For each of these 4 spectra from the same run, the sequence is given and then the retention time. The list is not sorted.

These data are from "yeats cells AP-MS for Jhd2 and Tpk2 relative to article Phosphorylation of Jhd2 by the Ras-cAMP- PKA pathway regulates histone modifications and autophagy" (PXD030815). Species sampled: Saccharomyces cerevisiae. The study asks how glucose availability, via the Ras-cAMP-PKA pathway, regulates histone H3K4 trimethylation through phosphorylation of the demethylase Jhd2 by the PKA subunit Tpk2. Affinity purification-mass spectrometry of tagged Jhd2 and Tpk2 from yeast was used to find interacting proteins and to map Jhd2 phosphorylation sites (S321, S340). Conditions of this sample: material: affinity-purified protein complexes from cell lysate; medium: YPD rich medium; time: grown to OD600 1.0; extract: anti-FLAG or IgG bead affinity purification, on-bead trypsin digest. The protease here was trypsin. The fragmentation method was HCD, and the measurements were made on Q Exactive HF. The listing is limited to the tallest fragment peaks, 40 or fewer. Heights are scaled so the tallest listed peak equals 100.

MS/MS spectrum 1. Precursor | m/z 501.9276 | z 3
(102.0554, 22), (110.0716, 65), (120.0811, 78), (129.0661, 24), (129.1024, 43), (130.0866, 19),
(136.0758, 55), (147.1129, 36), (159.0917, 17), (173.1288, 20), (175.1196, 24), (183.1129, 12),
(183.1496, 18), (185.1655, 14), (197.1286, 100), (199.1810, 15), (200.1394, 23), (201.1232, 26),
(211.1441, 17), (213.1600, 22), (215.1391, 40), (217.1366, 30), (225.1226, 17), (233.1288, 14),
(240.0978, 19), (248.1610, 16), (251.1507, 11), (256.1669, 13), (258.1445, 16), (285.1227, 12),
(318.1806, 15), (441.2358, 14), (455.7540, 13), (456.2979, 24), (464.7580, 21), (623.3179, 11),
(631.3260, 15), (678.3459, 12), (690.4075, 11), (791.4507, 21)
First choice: EIDAFHTSLELTK (99%)
What each peak is:
mz,ion
147.1129,y1
248.1610,y2
690.4075,y6
791.4507,y7
464.7580,y8(2+)
631.3260,y11(2+)
129.1024,y1-H2O
130.0866,y1-NH3
455.7540,y8-H2O(2+)
225.1226,b2-H2O
102.0554,a1
215.1391,a2
110.0716,imm. H
120.0811,imm. F
RT (min): 33.3

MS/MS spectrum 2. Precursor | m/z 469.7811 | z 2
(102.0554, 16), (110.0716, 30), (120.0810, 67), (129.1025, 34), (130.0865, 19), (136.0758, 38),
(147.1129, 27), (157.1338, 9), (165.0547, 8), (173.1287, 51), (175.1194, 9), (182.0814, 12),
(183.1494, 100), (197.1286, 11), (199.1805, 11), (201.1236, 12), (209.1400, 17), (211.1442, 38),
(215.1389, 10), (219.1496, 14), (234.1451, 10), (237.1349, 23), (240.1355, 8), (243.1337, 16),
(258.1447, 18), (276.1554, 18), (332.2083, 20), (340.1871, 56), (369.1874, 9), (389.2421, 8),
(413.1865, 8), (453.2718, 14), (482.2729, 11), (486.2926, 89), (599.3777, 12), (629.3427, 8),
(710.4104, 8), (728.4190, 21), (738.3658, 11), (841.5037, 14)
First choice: PIEIPLEK (99%)
What each peak is:
mz,ion
147.1129,y1
276.1554,y2
389.2421,y3
486.2926,y4
599.3777,y5
728.4190,y6
841.5037,y7
211.1442,b2
340.1871,b3
453.2718,b4
129.1025,y1-H2O
130.0865,y1-NH3
258.1447,y2-H2O
710.4104,y6-H2O
183.1494,a2
215.1389,int IE-CO
243.1337,int IE
102.0554,imm. E
RT (min): 27.4

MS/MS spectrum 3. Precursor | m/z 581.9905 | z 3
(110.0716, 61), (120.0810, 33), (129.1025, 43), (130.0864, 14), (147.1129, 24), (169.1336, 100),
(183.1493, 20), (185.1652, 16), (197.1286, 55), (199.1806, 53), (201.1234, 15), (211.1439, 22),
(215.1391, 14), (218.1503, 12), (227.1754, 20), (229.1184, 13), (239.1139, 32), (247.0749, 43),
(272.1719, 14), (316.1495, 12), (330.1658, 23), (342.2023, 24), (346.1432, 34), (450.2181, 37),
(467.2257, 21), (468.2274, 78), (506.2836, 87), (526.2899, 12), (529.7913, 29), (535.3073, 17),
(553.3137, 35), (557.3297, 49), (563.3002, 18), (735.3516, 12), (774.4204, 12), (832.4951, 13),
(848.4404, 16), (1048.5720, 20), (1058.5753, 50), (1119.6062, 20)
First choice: PVLTDVATDFKPELAK (99%)
What each peak is:
mz,ion
147.1129,y1
218.1503,y2
557.3297,y5
832.4951,y7
1048.5720,y9
1119.6062,y10
774.4204,y14(2+)
197.1286,b2
526.2899,b5
129.1025,y1-H2O
130.0864,y1-NH3
201.1234,y2-NH3
169.1336,a2
316.1495,int TDV
330.1658,int LTD
120.0810,imm. F
RT (min): 55.7

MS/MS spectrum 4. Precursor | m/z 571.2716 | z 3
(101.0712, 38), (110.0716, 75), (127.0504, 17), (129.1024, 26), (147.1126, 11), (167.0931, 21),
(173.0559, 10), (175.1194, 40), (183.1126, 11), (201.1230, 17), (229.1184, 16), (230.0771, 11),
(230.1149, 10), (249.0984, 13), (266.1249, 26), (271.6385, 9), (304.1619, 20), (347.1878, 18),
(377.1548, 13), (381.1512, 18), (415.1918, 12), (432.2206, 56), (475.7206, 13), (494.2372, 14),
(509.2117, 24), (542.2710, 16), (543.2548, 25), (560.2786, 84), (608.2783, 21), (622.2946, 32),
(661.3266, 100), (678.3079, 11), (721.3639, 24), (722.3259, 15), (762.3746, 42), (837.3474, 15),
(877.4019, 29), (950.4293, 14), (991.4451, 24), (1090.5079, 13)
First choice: IDQHQVNDTTQQER (99%)
What each peak is:
mz,ion
175.1194,y1
304.1619,y2
432.2206,y3
560.2786,y4
661.3266,y5
762.3746,y6
877.4019,y7
991.4451,y8
1090.5079,y9
229.1184,b2
494.2372,b4
622.2946,b5
721.3639,b6
950.4293,b8
475.7206,b8(2+)
415.1918,y3-NH3
542.2710,y4-H2O
543.2548,y4-NH3
271.6385,y4-H2O(2+)
201.1230,a2
230.0771,int ND
230.1149,int TQ
266.1249,int QH
381.1512,int DQH
509.2117,int DQHQ
101.0712,imm. Q
110.0716,imm. H
RT (min): 8.7